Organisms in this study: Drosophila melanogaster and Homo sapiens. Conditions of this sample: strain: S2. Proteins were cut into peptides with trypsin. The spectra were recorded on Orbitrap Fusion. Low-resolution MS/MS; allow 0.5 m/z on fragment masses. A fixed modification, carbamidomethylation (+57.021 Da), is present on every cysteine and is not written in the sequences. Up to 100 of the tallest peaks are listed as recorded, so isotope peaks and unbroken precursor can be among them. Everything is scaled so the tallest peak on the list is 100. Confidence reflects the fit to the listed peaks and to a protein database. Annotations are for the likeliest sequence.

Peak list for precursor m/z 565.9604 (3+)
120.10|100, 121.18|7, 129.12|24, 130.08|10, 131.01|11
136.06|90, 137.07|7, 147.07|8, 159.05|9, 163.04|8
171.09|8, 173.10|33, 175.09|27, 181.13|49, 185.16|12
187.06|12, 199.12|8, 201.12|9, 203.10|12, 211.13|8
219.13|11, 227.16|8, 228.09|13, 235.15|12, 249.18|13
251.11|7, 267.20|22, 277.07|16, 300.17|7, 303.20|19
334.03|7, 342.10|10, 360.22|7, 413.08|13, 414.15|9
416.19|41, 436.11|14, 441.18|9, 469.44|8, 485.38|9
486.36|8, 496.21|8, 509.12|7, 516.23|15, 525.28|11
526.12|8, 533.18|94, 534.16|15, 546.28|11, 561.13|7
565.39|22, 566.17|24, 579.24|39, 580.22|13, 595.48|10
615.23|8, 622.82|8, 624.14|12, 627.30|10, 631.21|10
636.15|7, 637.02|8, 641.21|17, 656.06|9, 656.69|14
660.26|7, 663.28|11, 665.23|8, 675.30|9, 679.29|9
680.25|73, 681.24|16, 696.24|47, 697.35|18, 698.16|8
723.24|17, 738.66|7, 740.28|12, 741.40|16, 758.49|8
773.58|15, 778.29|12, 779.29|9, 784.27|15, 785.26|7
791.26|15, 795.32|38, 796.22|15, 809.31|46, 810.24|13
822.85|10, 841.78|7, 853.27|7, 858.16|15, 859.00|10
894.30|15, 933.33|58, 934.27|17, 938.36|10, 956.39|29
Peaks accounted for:
- y1 +R, 175.09
- y2 +Q, 303.20
- y3 +L, 416.19
- y4 +Y, 579.24
- y5 +T, 680.25
- y6 +E, 809.31
- y7 +F, 956.39
- b2 +VQ, 228.09
- b3 +N, 342.10
- b4 +A, 413.08
- b6 +LD, 641.21
- b7 +V, 740.28
- y5-NH3, 663.28
- immonium F, 120.10
- immonium Y, 136.06
- y4 isotope, 580.22
- y5 isotope, 681.24
- y6 isotope, 810.24
Top hit: VQNALDVFETYLQR
Certainty: 99%
Other candidates: none in contention
PTMs: none; Theoretical neutral mass: 1694.8628 Da; Error: -2.0 ppm; Matched intensity: 34%; Species: Drosophila melanogaster; Observed mass: 1694.859 Da; Stretches of unproven order: V1-Q2, L5-D6